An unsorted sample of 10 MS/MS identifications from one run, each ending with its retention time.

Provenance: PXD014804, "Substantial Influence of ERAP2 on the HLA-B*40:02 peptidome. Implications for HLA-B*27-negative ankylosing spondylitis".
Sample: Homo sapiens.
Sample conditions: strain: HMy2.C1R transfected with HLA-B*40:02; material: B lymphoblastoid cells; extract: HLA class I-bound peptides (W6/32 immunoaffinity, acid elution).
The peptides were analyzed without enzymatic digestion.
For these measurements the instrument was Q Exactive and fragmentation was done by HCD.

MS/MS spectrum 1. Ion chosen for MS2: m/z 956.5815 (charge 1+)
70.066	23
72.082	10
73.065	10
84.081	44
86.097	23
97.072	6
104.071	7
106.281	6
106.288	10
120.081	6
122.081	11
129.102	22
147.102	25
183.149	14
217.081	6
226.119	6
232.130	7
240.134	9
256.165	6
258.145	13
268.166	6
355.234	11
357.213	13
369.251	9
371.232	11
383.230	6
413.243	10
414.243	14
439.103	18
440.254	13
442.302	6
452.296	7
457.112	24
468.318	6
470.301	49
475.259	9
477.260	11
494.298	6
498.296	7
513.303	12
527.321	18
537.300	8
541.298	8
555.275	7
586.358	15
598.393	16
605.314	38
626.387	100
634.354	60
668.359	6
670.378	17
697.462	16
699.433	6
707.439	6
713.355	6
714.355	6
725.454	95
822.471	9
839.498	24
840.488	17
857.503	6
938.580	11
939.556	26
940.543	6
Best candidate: KEIVGVVNV
Match confidence: 99%
Other possibilities: -
Ion assignments: V immonium (72.082) | K-17 immonium (84.081) | L/I immonium (86.097) | y(2) (232.130) | int. VGV (256.165) | b(2) (258.145) | int. VGVV (355.234) | int. IVGV (369.251) | b(3) (371.232) | y(4)-17 (413.243) | a(4) (442.302) | b(4) (470.301) | b(5) (527.321) | y(6) (586.358) | a(6) (598.393) | b(6) (626.387) | a(7) (697.462) | y(7) (699.433) | b(7)-18 (707.439) | b(7) (725.454) | b(8)-17 (822.471) | b(8) (839.498) | p-18 (938.580) | p-17 (939.556)
Elution time: 61.1 minutes

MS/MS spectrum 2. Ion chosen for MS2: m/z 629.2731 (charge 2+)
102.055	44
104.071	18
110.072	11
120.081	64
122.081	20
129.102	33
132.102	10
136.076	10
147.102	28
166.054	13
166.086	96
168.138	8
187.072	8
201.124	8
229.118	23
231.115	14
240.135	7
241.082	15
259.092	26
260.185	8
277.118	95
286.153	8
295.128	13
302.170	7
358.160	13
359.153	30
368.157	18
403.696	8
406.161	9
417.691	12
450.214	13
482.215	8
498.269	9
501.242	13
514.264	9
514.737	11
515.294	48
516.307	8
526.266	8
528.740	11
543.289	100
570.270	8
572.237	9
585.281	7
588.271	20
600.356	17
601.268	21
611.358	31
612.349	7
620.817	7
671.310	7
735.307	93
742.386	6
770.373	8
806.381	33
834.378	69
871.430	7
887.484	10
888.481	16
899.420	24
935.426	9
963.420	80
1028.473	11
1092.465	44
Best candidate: RETNSM[+15.9949]VEEF
Match confidence: 99%
Other possibilities: -
Ion assignments: E immonium (102.055) | F immonium (120.081) | y(1) (166.086) | int. VE-28 (201.124) | int. VE (229.118) | int. EE-18 (241.082) | int. EE (259.092) | y(2)-18 (277.118) | b(2) (286.153) | y(2) (295.128) | int. VEE (358.160) | b(6)-18^2+ (359.153) | b(6)^2+ (368.157) | y(3)-18 (406.161) | b(7)^2+ (417.691) | b(8)^2+ (482.215) | b(4) (501.242) | b(5)-18 (570.270) | b(5) (588.271) | b(6)-64 (671.310) | b(6) (735.307) | a(7) (806.381) | b(7) (834.378) | b(8)-64 (899.420) | a(8) (935.426) | b(8) (963.420) | b(9) (1092.465)
Elution time: 43.0 minutes

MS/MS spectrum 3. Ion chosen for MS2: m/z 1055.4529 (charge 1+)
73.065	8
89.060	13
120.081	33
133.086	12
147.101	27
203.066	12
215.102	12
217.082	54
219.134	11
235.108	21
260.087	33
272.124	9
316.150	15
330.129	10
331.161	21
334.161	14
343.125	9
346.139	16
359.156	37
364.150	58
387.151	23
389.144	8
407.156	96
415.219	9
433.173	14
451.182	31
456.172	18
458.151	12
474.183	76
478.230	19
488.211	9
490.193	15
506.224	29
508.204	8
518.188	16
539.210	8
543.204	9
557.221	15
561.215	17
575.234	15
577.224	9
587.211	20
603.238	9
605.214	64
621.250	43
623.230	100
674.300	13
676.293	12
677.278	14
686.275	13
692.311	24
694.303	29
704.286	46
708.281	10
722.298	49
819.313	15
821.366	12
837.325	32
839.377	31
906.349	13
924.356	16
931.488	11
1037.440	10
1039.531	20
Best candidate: SEFSGDVDSL
Match confidence: 99%
Other possibilities: -
Ion assignments: F immonium (120.081) | int. DS (203.066) | int. DV (215.102) | b(2) (217.082) | y(2) (219.134) | int. FS (235.108) | int. SGD (260.087) | int. GDV (272.124) | y(3)-18 (316.150) | int. DVD (330.129) | y(3) (334.161) | int. SGDV (359.156) | b(3) (364.150) | int. GDVD (387.151) | int. FSGD (407.156) | y(4)-18 (415.219) | b(4) (451.182) | b(5)-18 (490.193) | b(5) (508.204) | b(6)-18 (605.214) | b(6) (623.230) | y(7)-18 (674.300) | y(7) (692.311) | a(7) (694.303) | b(7)-18 (704.286) | b(7) (722.298) | b(8)-18 (819.313) | y(8)-18 (821.366) | b(8) (837.325) | y(8) (839.377) | b(9)-18 (906.349) | b(9) (924.356) | p-18 (1037.440)
Elution time: 69.9 minutes

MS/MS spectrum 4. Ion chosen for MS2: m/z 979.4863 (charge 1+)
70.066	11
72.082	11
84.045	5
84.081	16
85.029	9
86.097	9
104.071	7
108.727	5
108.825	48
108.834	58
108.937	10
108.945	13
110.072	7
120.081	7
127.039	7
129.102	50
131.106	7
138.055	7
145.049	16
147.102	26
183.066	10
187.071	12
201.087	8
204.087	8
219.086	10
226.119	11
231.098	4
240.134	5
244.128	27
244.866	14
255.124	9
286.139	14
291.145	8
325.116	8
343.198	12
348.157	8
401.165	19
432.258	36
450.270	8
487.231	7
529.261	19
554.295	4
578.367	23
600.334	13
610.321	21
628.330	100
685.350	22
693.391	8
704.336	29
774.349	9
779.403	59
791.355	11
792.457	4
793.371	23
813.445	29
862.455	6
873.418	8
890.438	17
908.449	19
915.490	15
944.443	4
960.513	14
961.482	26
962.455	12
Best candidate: AEFAERSVA
Match confidence: 99%
Other possibilities: -
Ion assignments: V immonium (72.082) | E-18 immonium (84.045) | F immonium (120.081) | b(2) (201.087) | b(3) (348.157) | y(4) (432.258) | b(6) (704.336) | b(7)-17 (774.349) | y(7) (779.403) | b(8)-17 (873.418) | b(8) (890.438) | y(8) (908.449) | p-18 (961.482) | p-17 (962.455)
Elution time: 38.9 minutes

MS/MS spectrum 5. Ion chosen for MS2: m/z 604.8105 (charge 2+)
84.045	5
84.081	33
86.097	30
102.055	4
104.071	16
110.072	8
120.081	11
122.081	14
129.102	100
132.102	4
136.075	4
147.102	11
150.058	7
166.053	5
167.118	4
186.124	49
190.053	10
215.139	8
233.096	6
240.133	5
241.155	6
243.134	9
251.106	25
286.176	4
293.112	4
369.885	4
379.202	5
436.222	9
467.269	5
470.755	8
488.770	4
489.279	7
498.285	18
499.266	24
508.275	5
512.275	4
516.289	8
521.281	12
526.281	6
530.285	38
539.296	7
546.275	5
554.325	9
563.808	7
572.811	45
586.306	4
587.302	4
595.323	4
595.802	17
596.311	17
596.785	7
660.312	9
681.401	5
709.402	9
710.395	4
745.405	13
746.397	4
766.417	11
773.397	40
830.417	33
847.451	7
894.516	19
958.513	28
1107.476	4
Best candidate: RELM[+15.9949]GGIGKTM
Match confidence: 99%
Other possibilities: -
Ion assignments: E-18 immonium (84.045) | K-17 immonium (84.081) | L/I immonium (86.097) | E immonium (102.055) | y(1) (150.058) | y(2)-18 (233.096) | y(2) (251.106) | y(3) (379.202) | y(4) (436.222) | b(9)-18^2+ (470.755) | b(10)-18^2+ (521.281) | b(10)^2+ (530.285) | b(5)-64 (539.296) | b(4) (546.275) | p-64^2+ (572.811) | p-18^2+ (595.802) | b(6)-64 (596.311) | b(6) (660.312) | b(7)-64 (709.402) | a(7) (745.405) | b(8)-64 (766.417) | b(7) (773.397) | b(8) (830.417) | b(9)-64 (894.516) | b(9) (958.513)
Elution time: 37.6 minutes

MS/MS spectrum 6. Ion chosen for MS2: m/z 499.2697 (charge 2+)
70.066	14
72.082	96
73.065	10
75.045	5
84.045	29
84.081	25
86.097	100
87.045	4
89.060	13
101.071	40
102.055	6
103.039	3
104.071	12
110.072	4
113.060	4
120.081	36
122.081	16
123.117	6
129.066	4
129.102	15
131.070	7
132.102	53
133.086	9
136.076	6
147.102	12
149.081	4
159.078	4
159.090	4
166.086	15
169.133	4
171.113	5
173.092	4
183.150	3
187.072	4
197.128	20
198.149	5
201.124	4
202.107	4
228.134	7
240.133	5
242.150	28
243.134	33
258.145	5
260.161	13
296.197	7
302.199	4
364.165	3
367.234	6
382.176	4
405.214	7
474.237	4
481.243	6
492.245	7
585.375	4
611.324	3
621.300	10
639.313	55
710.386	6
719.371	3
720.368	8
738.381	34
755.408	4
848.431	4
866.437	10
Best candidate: KEFSFVQL
Match confidence: 99%
Other possibilities: -
Ion assignments: V immonium (72.082) | E-18 immonium (84.045) | K-17 immonium (84.081) | L/I immonium (86.097) | Q immonium (101.071) | E immonium (102.055) | F immonium (120.081) | y(1) (132.102) | int. VQ (228.134) | b(2)-18 (240.133) | y(2)-18 (242.150) | y(2)-17 (243.134) | b(2) (258.145) | y(2) (260.161) | int. FSF-18 (364.165) | int. FSF (382.176) | b(3) (405.214) | b(4)-18 (474.237) | int. FSFV (481.243) | b(4) (492.245) | b(5)-18 (621.300) | b(5) (639.313) | a(6) (710.386) | b(6)-18 (720.368) | b(6) (738.381) | b(7)-18 (848.431) | b(7) (866.437)
Elution time: 84.3 minutes

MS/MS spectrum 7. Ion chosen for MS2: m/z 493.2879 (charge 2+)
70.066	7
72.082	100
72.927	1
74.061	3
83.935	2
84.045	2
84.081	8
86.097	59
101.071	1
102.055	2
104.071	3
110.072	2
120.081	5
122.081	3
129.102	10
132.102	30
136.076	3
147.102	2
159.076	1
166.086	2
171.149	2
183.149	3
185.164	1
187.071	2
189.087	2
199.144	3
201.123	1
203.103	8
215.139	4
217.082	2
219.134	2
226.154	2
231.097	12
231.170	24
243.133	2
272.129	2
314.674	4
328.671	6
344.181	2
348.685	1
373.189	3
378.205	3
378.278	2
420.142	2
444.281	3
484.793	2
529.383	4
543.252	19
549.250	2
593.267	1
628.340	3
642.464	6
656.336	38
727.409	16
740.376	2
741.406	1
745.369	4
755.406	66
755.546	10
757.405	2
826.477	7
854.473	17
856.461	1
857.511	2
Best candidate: REQEIVVL
Match confidence: 85%
Other possibilities: other [15%]
Ion assignments: V immonium (72.082) | E-18 immonium (84.045) | L/I immonium (86.097) | Q immonium (101.071) | E immonium (102.055) | y(1) (132.102) | int. VV-28 (171.149) | int. VV (199.144) | int. EI-28 (215.139) | y(2) (231.170) | int. EI (243.133) | b(4)^2+ (272.129) | b(5)^2+ (328.671) | b(6)^2+ (378.205) | b(4) (543.252) | a(5) (628.340) | b(5) (656.336) | a(6) (727.409) | b(6) (755.406) | a(7) (826.477) | b(7) (854.473)
Probably co-isolated: TELLIRKL, charge 2, m/z 493.32; its peaks: b(2) (231.097) | b(3) (344.181) | y(4) (529.383) | y(5) (642.464) | y(6) (755.546)
Elution time: 63.7 minutes

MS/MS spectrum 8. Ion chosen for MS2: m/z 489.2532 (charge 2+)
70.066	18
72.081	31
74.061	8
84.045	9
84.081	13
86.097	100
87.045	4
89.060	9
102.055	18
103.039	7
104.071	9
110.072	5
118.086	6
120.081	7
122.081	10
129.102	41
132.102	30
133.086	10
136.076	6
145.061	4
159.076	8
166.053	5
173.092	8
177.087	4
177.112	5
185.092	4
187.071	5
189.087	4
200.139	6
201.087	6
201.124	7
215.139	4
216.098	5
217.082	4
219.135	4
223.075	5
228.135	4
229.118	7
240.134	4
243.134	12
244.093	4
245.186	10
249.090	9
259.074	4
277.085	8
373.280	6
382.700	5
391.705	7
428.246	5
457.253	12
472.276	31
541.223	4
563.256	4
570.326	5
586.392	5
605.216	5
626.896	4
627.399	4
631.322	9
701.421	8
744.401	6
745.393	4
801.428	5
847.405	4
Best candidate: M[+15.9949]EDGGVKLL
Match confidence: 99%
Other possibilities: -
Ion assignments: V immonium (72.081) | E-18 immonium (84.045) | K-17 immonium (84.081) | L/I immonium (86.097) | E immonium (102.055) | y(1) (132.102) | y(2) (245.186) | a(2) (249.090) | b(2)-18 (259.074) | b(2) (277.085) | y(3) (373.280) | p-64^2+ (457.253) | b(6)-64 (541.223) | y(6) (586.392) | y(7) (701.421)
Elution time: 56.5 minutes

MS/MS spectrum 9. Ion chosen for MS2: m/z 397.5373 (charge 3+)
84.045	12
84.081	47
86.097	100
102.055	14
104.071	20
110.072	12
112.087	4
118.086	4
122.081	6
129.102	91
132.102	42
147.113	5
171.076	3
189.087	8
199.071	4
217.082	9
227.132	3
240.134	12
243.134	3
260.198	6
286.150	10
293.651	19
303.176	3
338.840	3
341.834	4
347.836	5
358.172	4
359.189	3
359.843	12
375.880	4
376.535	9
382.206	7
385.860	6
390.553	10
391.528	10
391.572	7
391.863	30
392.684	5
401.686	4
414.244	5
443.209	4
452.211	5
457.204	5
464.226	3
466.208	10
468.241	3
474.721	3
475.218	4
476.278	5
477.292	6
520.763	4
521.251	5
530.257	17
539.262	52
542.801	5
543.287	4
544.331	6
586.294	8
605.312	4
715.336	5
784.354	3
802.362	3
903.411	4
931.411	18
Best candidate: REKGDESEKL
Match confidence: 99%
Other possibilities: -
Ion assignments: E-18 immonium (84.045) | K-17 immonium (84.081) | L/I immonium (86.097) | E immonium (102.055) | R-17 immonium (112.087) | y(1) (132.102) | int. ES-28 (189.087) | int. ES-18 (199.071) | int. ES (217.082) | b(4)-18^2+ (227.132) | y(2) (260.198) | b(2) (286.150) | b(5)^2+ (293.651) | b(6)^2+ (358.172) | p-17^3+ (391.863) | b(7)-18^2+ (392.684) | b(7)^2+ (401.686) | b(3) (414.244) | b(8)-18^2+ (457.204) | b(8)^2+ (466.208) | b(9)-18^2+ (521.251) | b(9)^2+ (530.257) | b(5) (586.294) | y(5) (605.312) | b(6) (715.336) | b(7)-18 (784.354) | b(7) (802.362) | a(8) (903.411) | b(8) (931.411)
Elution time: 16.1 minutes

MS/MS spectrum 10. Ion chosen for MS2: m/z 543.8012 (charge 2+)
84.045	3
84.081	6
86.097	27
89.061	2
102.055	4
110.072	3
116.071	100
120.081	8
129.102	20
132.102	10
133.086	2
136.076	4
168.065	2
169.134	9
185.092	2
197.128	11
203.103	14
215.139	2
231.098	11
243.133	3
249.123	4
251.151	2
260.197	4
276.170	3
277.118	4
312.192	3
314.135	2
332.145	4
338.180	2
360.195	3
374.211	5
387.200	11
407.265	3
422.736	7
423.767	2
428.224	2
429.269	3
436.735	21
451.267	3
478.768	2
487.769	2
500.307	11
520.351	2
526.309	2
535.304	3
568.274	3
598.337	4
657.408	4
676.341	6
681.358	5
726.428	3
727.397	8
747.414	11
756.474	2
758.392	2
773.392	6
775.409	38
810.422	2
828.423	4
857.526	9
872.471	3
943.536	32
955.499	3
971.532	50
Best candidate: YERINVPVP
Match confidence: 95%
Other possibilities: -
Ion assignments: E-18 immonium (84.045) | L/I immonium (86.097) | E immonium (102.055) | y(1) (116.071) | Y immonium (136.076) | y(2)-18 (197.128) | y(2) (215.139) | y(3) (312.192) | b(7)-17^2+ (428.224) | b(7)^2+ (436.735) | b(5) (676.341) | a(6) (747.414) | b(6) (775.409) | a(8) (943.536) | b(8) (971.532)
Elution time: 68.4 minutes